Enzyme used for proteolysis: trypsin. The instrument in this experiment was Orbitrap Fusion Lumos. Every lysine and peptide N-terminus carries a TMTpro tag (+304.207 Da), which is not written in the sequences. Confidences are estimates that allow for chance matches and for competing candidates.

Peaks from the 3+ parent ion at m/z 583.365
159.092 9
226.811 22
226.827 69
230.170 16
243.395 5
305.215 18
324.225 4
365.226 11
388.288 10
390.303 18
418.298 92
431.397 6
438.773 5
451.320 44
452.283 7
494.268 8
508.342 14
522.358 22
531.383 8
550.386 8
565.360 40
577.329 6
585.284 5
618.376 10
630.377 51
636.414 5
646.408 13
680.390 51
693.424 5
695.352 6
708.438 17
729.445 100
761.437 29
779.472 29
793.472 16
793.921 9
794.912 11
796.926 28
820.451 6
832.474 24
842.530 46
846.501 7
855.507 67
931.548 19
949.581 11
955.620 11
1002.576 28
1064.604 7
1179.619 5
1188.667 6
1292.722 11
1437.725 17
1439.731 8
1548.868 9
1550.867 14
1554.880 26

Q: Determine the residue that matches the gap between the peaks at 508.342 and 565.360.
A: The observed gap, 57.018, agrees with the residue mass of glycine (G), 57.021.

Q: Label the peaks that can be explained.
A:
305.215	whole tag
390.303	a1
418.298	b1
451.320	y1
508.342	y2
565.360	y3
630.377	b3
680.390	y4
729.445	b4
793.472	y5
842.530	b5
955.620	b6

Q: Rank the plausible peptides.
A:
1. IPDVILIDGGK (very high)